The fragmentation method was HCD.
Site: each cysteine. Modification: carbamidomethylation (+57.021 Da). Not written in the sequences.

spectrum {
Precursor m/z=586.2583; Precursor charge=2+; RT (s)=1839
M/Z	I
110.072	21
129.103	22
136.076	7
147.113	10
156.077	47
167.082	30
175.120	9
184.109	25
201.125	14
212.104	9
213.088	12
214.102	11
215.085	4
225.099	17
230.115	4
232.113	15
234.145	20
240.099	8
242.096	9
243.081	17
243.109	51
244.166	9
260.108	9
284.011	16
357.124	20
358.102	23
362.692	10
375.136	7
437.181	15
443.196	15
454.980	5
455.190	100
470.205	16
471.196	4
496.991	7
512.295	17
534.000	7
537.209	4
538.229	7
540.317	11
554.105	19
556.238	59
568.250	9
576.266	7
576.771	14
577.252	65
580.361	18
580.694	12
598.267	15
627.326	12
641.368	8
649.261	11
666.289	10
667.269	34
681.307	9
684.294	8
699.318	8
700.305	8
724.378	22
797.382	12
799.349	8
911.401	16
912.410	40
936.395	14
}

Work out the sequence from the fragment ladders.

Neutral precursor mass: 1170.502 Da, from m/z 586.2583 at charge 2+.

y fragments, read from the C-terminus, starting with one water and one proton (19.018):
y1 156.077: +137.059 = H
y2 243.109: +87.032 = S
y4 455.190: +212.081 = a gap that fits D + P (order open)
y5 556.238: +101.048 = T
y6 684.294: +128.056 = Q
y7 797.382: +113.088 = L/I
y8 912.410: +115.028 = D
The whole peptide (MH+) lies 259.10 above the last y ion, matching a gap that fits C(+57.02) + V, or M + Q (order open)

b series, reading in from the N-terminus, initial value a proton (1.007):
b2 260.108: +259.101 = a gap that fits C(+57.02) + V, or M + Q (order open)
b3 375.136: +115.028 = D

That gives [259.101]DLQT[212.081]SH; these steps do not settle the rest. Any L could be I.

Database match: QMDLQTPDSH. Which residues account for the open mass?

259.101: QM, 259.099 by calculation
212.081: PD, 212.080 by calculation
Total: 1170.498 Da calculated, 1170.502 Da from the precursor.

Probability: 99%
Peak annotations: 156.077 y1, 243.109 y2, 455.190 y4, 556.238 y5, 684.294 y6, 797.382 y7, 912.410 y8, 260.108 b2, 375.136 b3, 225.099 y2-H2O, 437.181 y4-H2O, 538.229 y5-H2O, 666.289 y6-H2O, 667.269 y6-NH3, 242.096 b2-H2O, 243.081 b2-NH3, 357.124 b3-H2O, 470.205 b4-H2O, 471.196 b4-NH3, 598.267 b5-H2O, 699.318 b6-H2O, 700.305 b6-NH3, 911.401 b8-H2O, 232.113 a2, 577.252 p-H2O^2, 212.104 internal QT-H2O, 213.088 internal PD, 230.115 internal QT, 110.072 H immonium